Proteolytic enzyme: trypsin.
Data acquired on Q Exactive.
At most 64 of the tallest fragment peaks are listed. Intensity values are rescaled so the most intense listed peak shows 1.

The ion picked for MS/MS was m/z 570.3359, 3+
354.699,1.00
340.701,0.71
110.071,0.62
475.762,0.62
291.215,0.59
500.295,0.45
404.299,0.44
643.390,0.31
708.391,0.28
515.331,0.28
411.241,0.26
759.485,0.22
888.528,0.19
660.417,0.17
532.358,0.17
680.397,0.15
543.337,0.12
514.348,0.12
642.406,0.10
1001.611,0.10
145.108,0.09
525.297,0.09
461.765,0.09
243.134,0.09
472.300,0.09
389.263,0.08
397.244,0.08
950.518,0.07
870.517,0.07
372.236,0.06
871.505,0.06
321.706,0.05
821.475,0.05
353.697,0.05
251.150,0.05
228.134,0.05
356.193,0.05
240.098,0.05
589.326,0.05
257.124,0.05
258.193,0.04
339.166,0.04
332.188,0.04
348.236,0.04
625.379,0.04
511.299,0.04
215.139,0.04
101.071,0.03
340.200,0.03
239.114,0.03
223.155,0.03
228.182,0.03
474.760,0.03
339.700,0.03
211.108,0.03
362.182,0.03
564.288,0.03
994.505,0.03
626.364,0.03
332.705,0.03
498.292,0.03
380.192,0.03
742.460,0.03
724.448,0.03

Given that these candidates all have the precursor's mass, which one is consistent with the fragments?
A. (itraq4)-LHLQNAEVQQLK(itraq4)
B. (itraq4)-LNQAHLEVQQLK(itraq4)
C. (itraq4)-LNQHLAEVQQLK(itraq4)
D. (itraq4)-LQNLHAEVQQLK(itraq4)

B. Ion matches (b and y): 13 for A, 18 for B, 15 for C and 14 for D.

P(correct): 99%
Ions assigned: 291.215: y1; 404.299: y2; 532.358: y3; 660.417: y4; 759.485: y5; 888.528: y6; 1001.611: y7; 258.193: b1; 372.236: b2; 500.295: b3; 708.391: b5; 354.699: b5(2+); 821.475: b6; 411.241: b6(2+); 950.518: b7; 475.762: b7(2+); 525.297: b8(2+); 589.326: b9(2+); 514.348: y3-18; 515.331: y3-17; 642.406: y4-18; 643.390: y4-17; 742.460: y5-17; 870.517: y6-18; 871.505: y6-17; 472.300: a3; 680.397: a5; 215.139: LE-28 internal; 223.155: HL-28 internal; 228.134: VQ internal; 243.134: LE internal; 251.150: HL internal; 257.124: QQ internal; 356.193: VQQ internal; 362.182: HLE-18 internal; 380.192: HLE internal; 101.071: imm. Q; 110.071: imm. H; 145.108: intact tag